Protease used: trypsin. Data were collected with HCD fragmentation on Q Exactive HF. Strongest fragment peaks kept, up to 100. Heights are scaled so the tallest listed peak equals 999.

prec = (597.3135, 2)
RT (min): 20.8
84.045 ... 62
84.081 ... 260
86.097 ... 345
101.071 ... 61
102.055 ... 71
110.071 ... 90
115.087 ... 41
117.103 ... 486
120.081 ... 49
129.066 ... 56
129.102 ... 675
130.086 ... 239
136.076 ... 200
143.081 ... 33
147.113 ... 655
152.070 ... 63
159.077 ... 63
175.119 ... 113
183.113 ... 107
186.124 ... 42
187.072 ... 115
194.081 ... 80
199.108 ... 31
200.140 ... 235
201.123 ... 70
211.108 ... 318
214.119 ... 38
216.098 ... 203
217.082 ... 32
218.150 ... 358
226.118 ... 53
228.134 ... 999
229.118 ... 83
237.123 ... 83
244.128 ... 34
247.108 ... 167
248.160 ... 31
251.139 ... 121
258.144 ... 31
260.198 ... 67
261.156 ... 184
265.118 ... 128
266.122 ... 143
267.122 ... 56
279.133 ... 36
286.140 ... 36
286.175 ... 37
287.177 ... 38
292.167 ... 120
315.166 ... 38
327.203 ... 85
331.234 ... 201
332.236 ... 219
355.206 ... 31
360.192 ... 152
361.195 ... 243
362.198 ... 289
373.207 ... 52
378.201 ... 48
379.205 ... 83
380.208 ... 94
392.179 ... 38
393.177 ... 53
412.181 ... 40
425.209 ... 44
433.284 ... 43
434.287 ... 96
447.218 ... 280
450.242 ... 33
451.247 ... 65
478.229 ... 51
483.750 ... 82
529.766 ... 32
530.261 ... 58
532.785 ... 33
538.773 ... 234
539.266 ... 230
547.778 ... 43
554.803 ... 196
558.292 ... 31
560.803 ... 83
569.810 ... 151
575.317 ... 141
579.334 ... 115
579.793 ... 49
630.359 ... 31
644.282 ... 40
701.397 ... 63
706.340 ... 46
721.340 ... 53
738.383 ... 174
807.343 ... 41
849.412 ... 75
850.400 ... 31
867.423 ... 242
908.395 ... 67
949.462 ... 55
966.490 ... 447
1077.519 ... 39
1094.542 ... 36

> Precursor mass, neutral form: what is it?
Taking the proton mass 1.00728 off the m/z and then multiplying by 2 gives 1192.612 Da.

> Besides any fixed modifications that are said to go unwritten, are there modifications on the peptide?
No modifications to list.

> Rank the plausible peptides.
VQVEYKGENK, 0.99

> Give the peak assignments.
228.13 = b2+, 129.10 = y1-H2O+, 147.11 = y1+, 966.49 = y8+, 211.11 = b2-NH3+, 447.22 = y4+, 84.08 = immonium K-NH3, 867.42 = y7+, 130.09 = y1-NH3+, 200.14 = a2+, 538.77 = y9-H2O++, 539.27 = y9-NH3++, 136.08 = immonium Y, 261.16 = y2+, 738.38 = y6+, 575.32 = y5+, 292.17 = internal YK, 187.07 = internal GE, 327.20 = b3+, 229.12 = internal VE, 483.75 = y8++, 849.41 = y7-H2O+, 102.06 = immonium E, 201.12 = internal VE-CO, 159.08 = internal GE-CO, 84.05 = immonium E-H2O, 101.07 = immonium Q, 949.46 = y8-NH3+, 478.23 = internal EYKG, 425.21 = y7-H2O++, 547.78 = y9++, 186.12 = internal KG, 1077.52 = y9-NH3+, 315.17 = internal KGE, 392.18 = internal VEY, 1094.54 = y9+, 244.13 = y2-NH3+, 850.40 = y7-NH3+, 558.29 = y5-NH3+

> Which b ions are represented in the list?
b2 and b3.

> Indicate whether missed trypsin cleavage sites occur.
The chain stayed uncut after K6, which makes 1.

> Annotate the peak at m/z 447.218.
m/z 447.218 corresponds to y4+, i.e. the last 4 residues (GENK), charge 1+.

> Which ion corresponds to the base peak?
m/z 228.134 = b2+; the first 2 residues (VQ), charge 1+.